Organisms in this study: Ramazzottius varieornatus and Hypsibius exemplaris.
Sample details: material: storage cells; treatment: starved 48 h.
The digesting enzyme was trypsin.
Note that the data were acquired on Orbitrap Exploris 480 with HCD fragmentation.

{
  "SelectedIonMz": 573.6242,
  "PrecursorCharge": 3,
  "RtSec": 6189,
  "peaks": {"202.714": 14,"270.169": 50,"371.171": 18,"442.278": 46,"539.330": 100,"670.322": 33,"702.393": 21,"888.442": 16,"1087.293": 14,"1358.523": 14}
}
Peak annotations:
y4 442.278
y5 539.330
y5++ 270.169
y6 702.393
b3 371.171
b6 670.322
Top hit: PLC[+57.0215]VEAFAEYPPLGR, 90%
Theoretical neutral mass: 1717.8498 Da
Explained intensity: 82%
Bonds covered: 5 of 14
From protein: Elongation factor 1-alpha (RvY_12370-1, A0A1D1VJB8)
Residues: 409-423
Protein's organism: Ramazzottius varieornatus
Measured neutral mass: 1717.851 Da